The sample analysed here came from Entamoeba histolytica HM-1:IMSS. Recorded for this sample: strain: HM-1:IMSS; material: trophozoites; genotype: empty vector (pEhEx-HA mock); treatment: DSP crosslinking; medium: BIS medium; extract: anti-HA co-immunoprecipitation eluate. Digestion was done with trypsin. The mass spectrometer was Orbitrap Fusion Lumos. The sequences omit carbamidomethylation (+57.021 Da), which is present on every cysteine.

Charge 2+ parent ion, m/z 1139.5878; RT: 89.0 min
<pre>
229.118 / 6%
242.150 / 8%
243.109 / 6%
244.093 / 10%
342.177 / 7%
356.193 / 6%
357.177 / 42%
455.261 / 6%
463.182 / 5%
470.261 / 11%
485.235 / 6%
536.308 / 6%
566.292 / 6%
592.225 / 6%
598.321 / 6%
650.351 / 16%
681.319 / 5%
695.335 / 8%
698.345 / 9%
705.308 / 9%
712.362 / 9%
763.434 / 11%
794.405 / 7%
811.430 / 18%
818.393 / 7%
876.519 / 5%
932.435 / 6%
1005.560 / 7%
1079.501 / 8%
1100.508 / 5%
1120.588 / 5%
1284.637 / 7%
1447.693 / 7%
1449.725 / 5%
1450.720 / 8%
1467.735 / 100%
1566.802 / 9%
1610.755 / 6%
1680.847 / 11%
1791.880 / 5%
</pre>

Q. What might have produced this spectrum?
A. IDQLQNVPSYDELLNFLEK 99%

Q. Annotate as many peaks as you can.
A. 536.308 (y4), 650.351 (y5), 763.434 (y6), 876.519 (y7), 1005.560 (y8), 1120.588 (y9), 1467.735 (y12), 1566.802 (y13), 1680.847 (y14), 229.118 (b2), 357.177 (b3), 470.261 (b4), 598.321 (b5), 712.362 (b6), 811.430 (b7), 1449.725 (y12-H2O), 1450.720 (y12-NH3), 1791.880 (y15-NH3), 695.335 (b6-NH3), 794.405 (b7-NH3), 242.150 (int. QL), 243.109 (int. QN), 244.093 (int. DQ), 342.177 (int. QNV), 356.193 (int. LQN), 455.261 (int. LQNV), 463.182 (int. PSYD), 485.235 (int. DQLQ), 592.225 (int. PSYDE), 705.308 (int. PSYDEL)

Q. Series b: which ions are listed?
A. b2, b3, b4, b5, b6 and b7.

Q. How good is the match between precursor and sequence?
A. The calculated value is m/z 1139.5837, and the resulting error is +3.6 ppm.